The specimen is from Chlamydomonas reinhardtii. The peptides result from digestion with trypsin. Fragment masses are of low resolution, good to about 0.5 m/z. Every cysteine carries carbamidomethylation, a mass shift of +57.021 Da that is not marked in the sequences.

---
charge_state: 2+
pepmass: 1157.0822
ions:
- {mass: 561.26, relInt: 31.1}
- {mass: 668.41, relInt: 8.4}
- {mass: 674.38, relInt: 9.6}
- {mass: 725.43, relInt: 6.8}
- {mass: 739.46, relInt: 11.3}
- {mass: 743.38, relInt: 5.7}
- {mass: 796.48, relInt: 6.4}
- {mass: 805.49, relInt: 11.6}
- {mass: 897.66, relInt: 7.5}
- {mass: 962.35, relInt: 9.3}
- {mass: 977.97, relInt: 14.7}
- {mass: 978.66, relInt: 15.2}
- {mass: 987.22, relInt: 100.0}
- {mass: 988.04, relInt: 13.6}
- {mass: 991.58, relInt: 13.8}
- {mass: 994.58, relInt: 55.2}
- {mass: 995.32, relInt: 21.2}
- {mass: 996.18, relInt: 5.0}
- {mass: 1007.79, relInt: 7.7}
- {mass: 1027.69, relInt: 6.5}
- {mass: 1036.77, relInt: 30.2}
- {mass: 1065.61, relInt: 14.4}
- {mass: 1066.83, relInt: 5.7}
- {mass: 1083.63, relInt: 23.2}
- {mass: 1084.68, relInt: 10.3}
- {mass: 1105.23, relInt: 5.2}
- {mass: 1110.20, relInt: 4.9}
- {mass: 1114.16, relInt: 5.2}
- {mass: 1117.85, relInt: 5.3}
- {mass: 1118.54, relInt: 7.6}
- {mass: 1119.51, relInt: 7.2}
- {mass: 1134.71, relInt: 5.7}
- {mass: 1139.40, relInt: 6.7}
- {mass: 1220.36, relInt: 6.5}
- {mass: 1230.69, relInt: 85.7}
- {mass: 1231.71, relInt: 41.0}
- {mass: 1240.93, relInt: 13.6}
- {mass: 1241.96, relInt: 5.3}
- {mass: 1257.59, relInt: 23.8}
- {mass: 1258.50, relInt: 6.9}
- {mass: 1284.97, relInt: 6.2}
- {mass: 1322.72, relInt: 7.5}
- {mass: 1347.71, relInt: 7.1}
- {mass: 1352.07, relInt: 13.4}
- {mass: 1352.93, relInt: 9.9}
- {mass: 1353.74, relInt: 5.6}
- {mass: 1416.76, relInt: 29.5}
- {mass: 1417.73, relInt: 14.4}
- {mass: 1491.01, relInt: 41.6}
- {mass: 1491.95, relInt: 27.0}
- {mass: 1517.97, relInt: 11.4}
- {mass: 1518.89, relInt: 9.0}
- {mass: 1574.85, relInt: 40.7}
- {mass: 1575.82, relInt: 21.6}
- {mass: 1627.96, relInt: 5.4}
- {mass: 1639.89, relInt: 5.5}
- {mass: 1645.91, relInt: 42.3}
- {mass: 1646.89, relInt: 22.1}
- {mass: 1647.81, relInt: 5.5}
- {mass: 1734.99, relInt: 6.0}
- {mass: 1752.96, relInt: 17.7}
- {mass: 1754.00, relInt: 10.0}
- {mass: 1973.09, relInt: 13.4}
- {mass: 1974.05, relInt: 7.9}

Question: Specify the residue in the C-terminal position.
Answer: K, that is, lysine.

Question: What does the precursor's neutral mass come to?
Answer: From (m/z − 1.00728) × 2 we get 2312.150 Da.

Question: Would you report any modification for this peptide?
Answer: No, none.

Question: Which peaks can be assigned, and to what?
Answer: 561.26 -> y5; 674.38 -> y6 +L; 805.49 -> y7 +M; 991.58 -> y8 +W; 1230.69 -> y11 +PAA; 1416.76 -> y12 +W; 1517.97 -> y13 +T; 1574.85 -> y14 +G; 1645.91 -> y15 +A; 1973.09 -> y18 +PMV; 987.22 -> y18²⁺; 1036.77 -> y19²⁺ +V; 668.41 -> b6; 739.46 -> b7 +A; 796.48 -> b8 +G; 897.66 -> b9 +T; 1083.63 -> b10 +W; 1322.72 -> b13 +PAA; 1639.89 -> b15 +WM; 1752.96 -> b16 +L; 1627.96 -> y15-H2O; 1027.69 -> y19-H2O²⁺; 1065.61 -> b10-H2O; 1734.99 -> b16-H2O; 1084.68 -> b10 isotope; 1231.71 -> y11 isotope; 1417.73 -> y12 isotope; 1518.89 -> y13 isotope; 1575.82 -> y14 isotope; 1646.89 -> y15 isotope; 1754.00 -> b16 isotope; 1974.05 -> y18 isotope

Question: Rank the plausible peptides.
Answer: LQVPMVAGTWPAAWMLPTTDK 99%

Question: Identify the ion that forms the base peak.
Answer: m/z 987.22 = y18²⁺; the last 18 residues (PMVAGTWPAAWMLPTTDK), charge 2+.

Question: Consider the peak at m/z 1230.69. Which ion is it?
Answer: For m/z 1230.69, the assignment is y11: the last 11 residues (PAAWMLPTTDK), charge 1+.

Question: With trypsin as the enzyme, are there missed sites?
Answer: No missed sites.